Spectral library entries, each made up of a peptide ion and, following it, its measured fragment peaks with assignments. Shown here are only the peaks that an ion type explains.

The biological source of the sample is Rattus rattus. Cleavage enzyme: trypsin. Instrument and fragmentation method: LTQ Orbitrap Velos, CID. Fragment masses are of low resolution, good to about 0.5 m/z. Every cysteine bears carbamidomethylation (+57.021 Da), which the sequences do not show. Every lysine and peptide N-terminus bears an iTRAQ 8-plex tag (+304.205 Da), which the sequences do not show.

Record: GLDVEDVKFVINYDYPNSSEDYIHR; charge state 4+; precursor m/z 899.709
312.2 93 y2
425.3 87 y3
588.3 265 y4
589.4 74 y4+i
590.4 229 b3
609.5 591 y10(2+)
689.5 104 b4
691.1 478 y11(2+)
703.4 197 y5
704.4 92 y5+i
733.1 539 b8(2+)
806.7 508 b9(2+)
818.5 108 b5
856.2 816 b10(2+)
912.8 442 b11(2+)
919.5 240 y7
920.5 126 y7+i
933.5 399 b6
934.5 162 b6+i
969.5 176 b12(2+)
1006.5 345 y8
1007.5 168 y8+i
1032.6 108 b7
1051.0 108 b13(2+)
1108.5 678 b14(2+)
1120.5 237 y9
1121.6 141 y9+i
1190.4 999 b15(2+)
1200.5 139 y10-NH3
1217.6 888 y10
1218.5 568 y10+i
1380.6 95 y11
Estimated probability: 99%

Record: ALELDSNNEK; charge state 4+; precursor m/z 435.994
245.3 103 b2(2+)
309.8 212 b3(2+)
366.4 269 b4(2+)
376.3 734 b1
377.3 73 b1+i
451.4 999 y1
452.4 111 y1+i
489.3 359 b2
490.3 45 b2+i
505.9 366 y6(2+)
553.6 239 y7-H2O(2+)
562.4 369 y7(2+)
580.4 118 y2
581.4 205 b8(2+)
618.4 786 b3
619.4 146 b3+i
627.0 176 y8(2+)
731.5 49 b4
Estimated probability: 99%

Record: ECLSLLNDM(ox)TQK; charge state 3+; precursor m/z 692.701
434.3 284 b1
451.4 999 y1
452.4 132 y1+i
472.0 93 y5(2+)
528.9 206 y6(2+)
562.4 333 y2-NH3
579.5 395 y2
580.4 107 y2+i
585.5 209 y7(2+)
594.3 139 b2
616.6 87 b8-H2O(2+)
625.6 153 b8(2+)
642.1 92 y8(2+)
707.5 356 b3
708.6 110 b3+i
740.7 156 b10-H2O(2+)
749.6 199 b10(2+)
776.5 280 b4-H2O
777.5 86 b4-H2O+i
794.5 297 b4
795.6 162 b4+i
804.7 165 b11-H2O(2+)
809.6 108 y4-H2O
827.6 126 y4
889.5 135 b5-H2O
907.6 952 b5
908.6 309 b5+i
942.6 212 y5
1020.7 729 b6
1021.6 385 b6+i
1038.6 134 y6-H2O
1039.6 99 y6-H2O+i
1056.6 277 y6
1057.6 95 y6+i
1134.7 281 b7
1135.7 150 b7+i
Estimated probability: 99%

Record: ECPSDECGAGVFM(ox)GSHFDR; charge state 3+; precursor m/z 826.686
290.3 463 y2
434.3 793 b1
435.3 130 b1+i
437.3 341 y3
574.4 426 y4
575.4 132 y4+i
594.4 945 b2
595.4 282 b2+i
661.5 119 y5
718.5 999 y6
719.5 365 y6+i
760.6 118 b4-H2O
778.5 243 b4
793.8 106 y14(2+)
865.6 326 y7
866.6 141 y7+i
893.5 834 b5
943.1 117 y17(2+)
1004.6 100 b6-H2O
1012.6 859 y8
1152.8 159 b18(2+)
1168.7 320 y10
1169.7 259 y10+i
1182.6 102 b7
1239.6 103 b8 or y11
1296.7 123 y12
1310.6 180 b9
1311.7 95 b9+i
1367.7 279 b10
1368.8 137 b10+i
1466.8 262 b11
1467.8 150 b11+i
Estimated probability: 99%

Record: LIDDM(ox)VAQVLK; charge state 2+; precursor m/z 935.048
390.4 120 a1
418.4 694 b1
451.4 725 y1
531.4 434 b2
564.5 431 y2
646.5 756 b3
647.5 181 b3+i
663.6 248 y3
761.6 999 b4
762.5 205 b4+i
774.6 156 y4-NH3
791.7 190 y4
844.6 260 y5-H2O
862.7 451 y5
863.7 187 y5+i
908.6 218 b5
943.7 175 y6-H2O
961.7 102 y6
1007.6 266 b6
1050.7 149 a7
1078.6 221 b7
1108.7 330 y7
1109.7 175 y7+i
1206.7 257 b8
1207.7 160 b8+i
1223.7 405 y8
1224.7 231 y8+i
1305.7 349 b9
1306.7 210 b9+i
1338.8 260 y9
1339.7 150 y9+i
1418.8 423 b10
1419.8 299 b10+i
1451.9 340 y10
1452.8 238 y10+i
Estimated probability: 99%

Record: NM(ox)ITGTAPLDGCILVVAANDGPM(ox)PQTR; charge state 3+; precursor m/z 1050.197
501.3 453 y4
502.3 101 y4+i
679.4 111 b3
745.4 296 y6
746.5 122 y6+i
780.6 113 b4
802.5 586 y7
803.5 299 y7+i
833.3 328 b13(2+)
889.8 618 b14(2+)
917.5 163 y8
918.5 117 y8+i
938.9 446 b15(2+)
988.9 425 b16(2+)
1009.6 999 b7
1010.6 479 b7+i
1059.9 109 b18(2+)
1084.6 185 y10-H2O
1085.5 158 y10-H2O+i
1088.7 103 b8-H2O
1102.5 463 y10
1103.6 217 y10+i
1116.9 101 b19(2+)
1155.5 194 y11-H2O
1156.6 196 y22(2+) or y11-NH3
1173.7 397 y11
1203.0 276 b21(2+)
1219.7 106 b9
1255.5 166 y12-NH3
1272.6 186 y12
1273.7 108 y12+i
1325.0 198 b23(2+)
1437.5 110 b25(2+)
1664.8 138 b13
1665.8 114 b13+i
1877.2 185 b15
1878.1 119 b15+i
1975.9 96 b16
1976.9 104 b16+i
Estimated probability: 99%